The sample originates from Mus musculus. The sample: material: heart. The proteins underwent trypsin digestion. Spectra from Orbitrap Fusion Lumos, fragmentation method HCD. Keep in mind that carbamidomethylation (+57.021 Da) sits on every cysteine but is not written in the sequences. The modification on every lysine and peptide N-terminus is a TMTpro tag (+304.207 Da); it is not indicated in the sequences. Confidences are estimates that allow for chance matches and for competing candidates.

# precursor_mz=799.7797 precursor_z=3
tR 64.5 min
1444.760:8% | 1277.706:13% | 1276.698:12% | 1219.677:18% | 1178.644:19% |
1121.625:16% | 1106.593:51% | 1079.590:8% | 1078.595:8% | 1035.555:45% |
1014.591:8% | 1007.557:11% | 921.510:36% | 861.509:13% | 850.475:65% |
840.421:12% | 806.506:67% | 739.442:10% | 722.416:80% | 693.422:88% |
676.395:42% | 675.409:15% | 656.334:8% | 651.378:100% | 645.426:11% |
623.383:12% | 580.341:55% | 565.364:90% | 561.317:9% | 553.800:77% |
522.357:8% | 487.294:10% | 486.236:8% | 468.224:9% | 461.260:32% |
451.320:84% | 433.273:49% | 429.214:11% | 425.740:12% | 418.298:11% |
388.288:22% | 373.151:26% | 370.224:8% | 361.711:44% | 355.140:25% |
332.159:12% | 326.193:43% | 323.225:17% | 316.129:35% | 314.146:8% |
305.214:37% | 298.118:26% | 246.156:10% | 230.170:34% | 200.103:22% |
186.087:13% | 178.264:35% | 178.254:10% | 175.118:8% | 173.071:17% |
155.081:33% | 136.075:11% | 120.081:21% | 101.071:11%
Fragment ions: 101.07 Q immonium, 120.08 F immonium, 155.08 internal GP, 186.09 internal AN, 200.10 internal AQ, 305.21 cleaved tag, 314.15 internal QAN, 316.13 internal PW(diox), 332.16 internal W(diox)I, 373.15 internal GPW(diox), 429.21 internal PW(diox)I, 433.27 b1, 451.32 y1, 486.24 internal IGPW(diox), 561.32 y6(2+), 565.36 y2, 580.34 b2, 623.38 a3, 651.38 b3, 675.41 y3-H2O, 676.40 y3-NH3, 693.42 y3, 722.42 b4, 806.51 y4, 850.48 b5, 921.51 b6, 1007.56 y5-NH3, 1035.56 b7, 1078.60 a8, 1079.59 a8 13C, 1106.59 b8, 1121.63 y6, 1178.64 y7, 1219.68 b9, 1276.70 b10, 1277.71 b10 13C
Candidate: QFAAQANAIGPW(diox)IQNK [0.90]
Chemical formula: C96[13C]14H171N25[15N]4O30
Calculated monoisotopic mass: 2396.3098 Da
Explained intensity: 70%
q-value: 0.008
Protein: Alpha-actinin-2 (Actn2, Q9JI91)
Precursor neutral mass: 2396.317 Da
Residues the ladder does not order: P11-W12